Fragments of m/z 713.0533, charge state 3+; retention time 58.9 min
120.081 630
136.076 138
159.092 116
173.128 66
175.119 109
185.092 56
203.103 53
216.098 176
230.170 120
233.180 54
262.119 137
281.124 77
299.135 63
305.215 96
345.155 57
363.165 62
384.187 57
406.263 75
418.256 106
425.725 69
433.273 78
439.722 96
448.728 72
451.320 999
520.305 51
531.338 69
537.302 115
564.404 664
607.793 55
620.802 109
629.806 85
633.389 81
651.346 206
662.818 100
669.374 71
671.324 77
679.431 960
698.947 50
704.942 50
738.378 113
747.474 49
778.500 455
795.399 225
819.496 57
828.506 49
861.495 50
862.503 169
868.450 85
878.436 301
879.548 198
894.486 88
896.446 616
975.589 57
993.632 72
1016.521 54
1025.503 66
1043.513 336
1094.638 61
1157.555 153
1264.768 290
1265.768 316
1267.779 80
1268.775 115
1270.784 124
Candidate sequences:
* (+304.21)-TMNSGTFNTTVDIK(+304.21)	99%
Precursor error: -0.1 ppm | Share of listed intensity explained: 66% | Neutral mass: 2136.138 Da | Cleavage: one end was not made by the enzyme | Order not shown by the fragments: none
Fragment matches: 451.32: y1 | 564.40: y2 | 679.43: y3 | 778.50: y4 | 879.55: y5 | 1094.64: y7 | 406.26: b1 | 537.30: b2 | 651.35: b3 | 738.38: b4 | 795.40: b5 | 896.45: b6 | 1043.51: b7 | 1157.56: b8 | 878.44: b6-H2O | 1025.50: b7-H2O | 868.45: a6 | 185.09: TT-H2O internal | 203.10: TT internal | 216.10: NT internal | 262.12: FN internal | 345.16: TFN-H2O internal | 363.17: TFN internal | 120.08: Imm-F | 305.22: tag ion

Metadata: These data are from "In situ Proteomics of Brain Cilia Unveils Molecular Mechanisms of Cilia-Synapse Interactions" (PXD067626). The origin of the sample is Mus musculus. Conditions of this sample: extract: streptavidin-enriched biotinylated proteins; fraction: fraction 7. Enzymatic digestion was performed using trypsin. Fragmentation mode: HCD.